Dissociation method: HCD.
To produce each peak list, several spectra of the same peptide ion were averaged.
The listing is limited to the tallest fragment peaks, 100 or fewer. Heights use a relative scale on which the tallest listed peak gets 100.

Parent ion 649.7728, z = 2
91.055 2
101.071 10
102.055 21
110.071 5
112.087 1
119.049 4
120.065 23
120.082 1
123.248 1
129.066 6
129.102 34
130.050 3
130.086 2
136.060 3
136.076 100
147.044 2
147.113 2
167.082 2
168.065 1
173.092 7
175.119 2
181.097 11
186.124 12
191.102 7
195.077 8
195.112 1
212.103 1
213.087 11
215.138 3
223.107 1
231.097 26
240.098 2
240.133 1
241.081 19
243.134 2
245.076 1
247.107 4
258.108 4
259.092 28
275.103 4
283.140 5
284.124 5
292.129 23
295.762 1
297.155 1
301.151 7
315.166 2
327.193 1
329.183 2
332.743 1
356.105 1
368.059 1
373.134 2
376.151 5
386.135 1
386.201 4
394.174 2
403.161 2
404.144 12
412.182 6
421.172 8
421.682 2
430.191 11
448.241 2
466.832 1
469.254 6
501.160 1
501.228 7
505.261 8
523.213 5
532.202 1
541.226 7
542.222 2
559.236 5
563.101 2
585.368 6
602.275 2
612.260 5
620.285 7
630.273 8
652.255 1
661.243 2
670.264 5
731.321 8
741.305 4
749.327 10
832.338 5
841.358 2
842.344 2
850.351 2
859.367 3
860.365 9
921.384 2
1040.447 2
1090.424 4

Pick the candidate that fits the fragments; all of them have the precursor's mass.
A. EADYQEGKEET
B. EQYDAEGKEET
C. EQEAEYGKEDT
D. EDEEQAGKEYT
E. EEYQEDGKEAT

Answer E: EEYQEDGKEAT. Count the b and y ions that match: 2 for A, 4 for B, 4 for C, 4 for D and 8 for E.

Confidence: 99%
Assignments: 136.076 is Y immonium, 259.092 is b2, 231.097 is a2, 292.129 is internal YQ, 120.065 is y1, 102.055 is a1, 241.081 is b2-H2O, 186.124 is internal GK, 404.144 is b3-H2O, 430.191 is y8-H2O 2+, 101.071 is Q immonium, 749.327 is y7, 860.365 is y8-NH3, 731.321 is y7-H2O, 505.261 is y5, 421.172 is internal EYQ, 620.285 is y6, 301.151 is internal DGK, 173.092 is y2-H2O, 191.102 is y2, 258.108 is internal QE, 386.201 is internal GKEA, 1090.424 is b9-H2O, 859.367 is y8-H2O, 448.241 is y4, 315.166 is internal GKE, 240.098 is internal QE-H2O, 403.161 is internal EYQ-H2O, 602.275 is y6-H2O, 1040.447 is y9, 373.134 is internal QED, 661.243 is b5-H2O, 329.183 is internal KEA, 297.155 is internal GKE-H2O, 532.202 is b4-H2O, 245.076 is internal ED